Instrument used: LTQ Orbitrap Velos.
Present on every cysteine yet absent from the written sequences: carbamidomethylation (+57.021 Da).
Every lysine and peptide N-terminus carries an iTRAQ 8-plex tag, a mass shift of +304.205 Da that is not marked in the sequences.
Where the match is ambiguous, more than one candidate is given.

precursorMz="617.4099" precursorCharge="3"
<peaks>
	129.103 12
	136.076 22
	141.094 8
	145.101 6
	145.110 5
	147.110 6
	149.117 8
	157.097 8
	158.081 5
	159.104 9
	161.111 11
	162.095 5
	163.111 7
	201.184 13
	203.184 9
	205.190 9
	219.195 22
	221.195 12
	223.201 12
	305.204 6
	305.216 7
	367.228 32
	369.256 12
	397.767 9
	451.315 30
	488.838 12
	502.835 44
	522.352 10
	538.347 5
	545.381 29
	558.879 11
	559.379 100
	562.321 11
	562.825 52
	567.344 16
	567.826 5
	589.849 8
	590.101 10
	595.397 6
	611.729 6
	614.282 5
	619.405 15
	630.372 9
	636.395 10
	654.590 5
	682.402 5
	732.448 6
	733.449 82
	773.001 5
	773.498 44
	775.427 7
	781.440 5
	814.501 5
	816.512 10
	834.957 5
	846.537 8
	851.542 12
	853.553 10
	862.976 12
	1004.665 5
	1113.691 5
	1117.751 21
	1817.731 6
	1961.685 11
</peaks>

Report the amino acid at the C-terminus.
K, that is, lysine.

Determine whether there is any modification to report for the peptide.
Negative.

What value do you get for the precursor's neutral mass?
Take the m/z, subtract 1.00728, multiply what remains by 3, and you get 1849.208 Da.

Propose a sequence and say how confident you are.
KGPLIPNAK 90%

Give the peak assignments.
y1: 451.315
y2: 522.352
y3: 636.395
y4: 733.449
y4 2+: 367.228
y5: 846.537
y8: 1113.691
b1 2+: 369.256
b2 2+: 397.767
b4: 1004.665
b4 2+: 502.835
b5: 1117.751
b5 2+: 559.379
precursor-NH3 3+: 611.729
intact tag: 305.216

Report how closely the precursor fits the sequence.
The error is +8.7 ppm, given a calculated m/z of 617.4045.

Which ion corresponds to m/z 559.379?
Assignment for m/z 559.379: b5 2+, i.e. the first 5 residues (KGPLI), charge 2+.

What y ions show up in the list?
y1, y2, y3, y4, y5 and y8.